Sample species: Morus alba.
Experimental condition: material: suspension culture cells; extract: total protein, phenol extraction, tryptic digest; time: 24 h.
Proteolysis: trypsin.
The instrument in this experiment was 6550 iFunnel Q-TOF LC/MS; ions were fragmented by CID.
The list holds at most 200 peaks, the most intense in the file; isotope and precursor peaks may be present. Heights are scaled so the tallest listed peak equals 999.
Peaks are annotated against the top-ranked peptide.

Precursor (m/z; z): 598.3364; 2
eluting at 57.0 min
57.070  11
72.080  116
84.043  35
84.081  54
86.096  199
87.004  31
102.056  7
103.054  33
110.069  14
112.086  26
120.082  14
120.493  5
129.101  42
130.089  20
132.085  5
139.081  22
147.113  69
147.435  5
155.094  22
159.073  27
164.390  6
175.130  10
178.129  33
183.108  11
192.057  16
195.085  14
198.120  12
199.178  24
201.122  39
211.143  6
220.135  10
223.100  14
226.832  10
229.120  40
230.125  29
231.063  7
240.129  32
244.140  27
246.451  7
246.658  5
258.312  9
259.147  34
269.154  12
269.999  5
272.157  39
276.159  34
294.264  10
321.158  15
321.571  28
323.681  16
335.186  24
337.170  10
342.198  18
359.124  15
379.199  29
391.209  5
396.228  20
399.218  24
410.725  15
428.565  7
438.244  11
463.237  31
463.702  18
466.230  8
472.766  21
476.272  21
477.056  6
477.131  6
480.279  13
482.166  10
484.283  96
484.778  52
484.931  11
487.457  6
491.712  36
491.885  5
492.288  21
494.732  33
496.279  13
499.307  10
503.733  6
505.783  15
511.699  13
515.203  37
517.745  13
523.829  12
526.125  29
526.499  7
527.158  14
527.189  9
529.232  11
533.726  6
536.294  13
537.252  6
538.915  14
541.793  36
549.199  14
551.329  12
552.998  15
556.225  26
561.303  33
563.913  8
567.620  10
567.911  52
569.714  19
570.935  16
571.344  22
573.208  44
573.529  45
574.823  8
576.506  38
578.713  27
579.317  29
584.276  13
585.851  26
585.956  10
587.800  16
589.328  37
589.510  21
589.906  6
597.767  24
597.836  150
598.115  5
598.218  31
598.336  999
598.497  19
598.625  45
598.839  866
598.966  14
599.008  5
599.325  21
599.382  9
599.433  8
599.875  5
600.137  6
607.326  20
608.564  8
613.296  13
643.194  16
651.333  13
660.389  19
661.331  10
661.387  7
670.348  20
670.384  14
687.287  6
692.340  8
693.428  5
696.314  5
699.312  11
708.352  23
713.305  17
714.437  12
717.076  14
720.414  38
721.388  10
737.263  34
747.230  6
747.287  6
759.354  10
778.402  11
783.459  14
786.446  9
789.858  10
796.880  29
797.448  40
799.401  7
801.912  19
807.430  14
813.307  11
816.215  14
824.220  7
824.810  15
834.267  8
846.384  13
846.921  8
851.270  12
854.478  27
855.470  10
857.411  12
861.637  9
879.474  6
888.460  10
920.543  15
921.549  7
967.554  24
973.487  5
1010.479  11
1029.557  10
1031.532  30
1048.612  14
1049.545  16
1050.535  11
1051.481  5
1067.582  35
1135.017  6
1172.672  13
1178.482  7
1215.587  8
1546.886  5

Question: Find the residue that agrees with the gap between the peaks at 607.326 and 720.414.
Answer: The match is leucine or isoleucine (L/I): gap 113.088, residue mass 113.084.

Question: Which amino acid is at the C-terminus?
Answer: K (lysine).

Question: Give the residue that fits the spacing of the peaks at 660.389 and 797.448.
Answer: With a residue mass of 137.059, histidine (H) matches the gap of 137.059.

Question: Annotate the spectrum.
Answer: 84.043 Imm-E-H2O, 84.081 Imm-K-NH3, 86.096 Imm-L/I, 102.056 Imm-E, 110.069 Imm-H, 129.101 y1-H2O, 130.089 y1-NH3, 147.113 y1, 201.122 a2, 229.120 b2, 276.159 y2, 342.198 b3, 399.218 b4, 476.272 y4, 484.283 y9²⁺, 541.793 y10²⁺, 571.344 y5-H2O, 589.328 prec-H2O²⁺, 598.336 prec²⁺, 598.839 prec²⁺+i, 607.326 b6, 660.389 y6, 661.387 y6+i, 720.414 b7, 797.448 y7, 807.430 b8, 854.478 y8, 967.554 y9, 1031.532 b10-H2O, 1049.545 b10

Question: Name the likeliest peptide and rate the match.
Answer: LDLGHALSLEK
Confidence in the match: secure

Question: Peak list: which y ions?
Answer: y1, y2, y4, y6, y7, y8, y9 and y10.

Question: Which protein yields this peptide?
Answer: 3-hydroxybutyryl-CoA dehydratase (L484_009258, W9SEF1, Morus notabilis), residues 221 to 231; number of other genes with the same peptide: 1.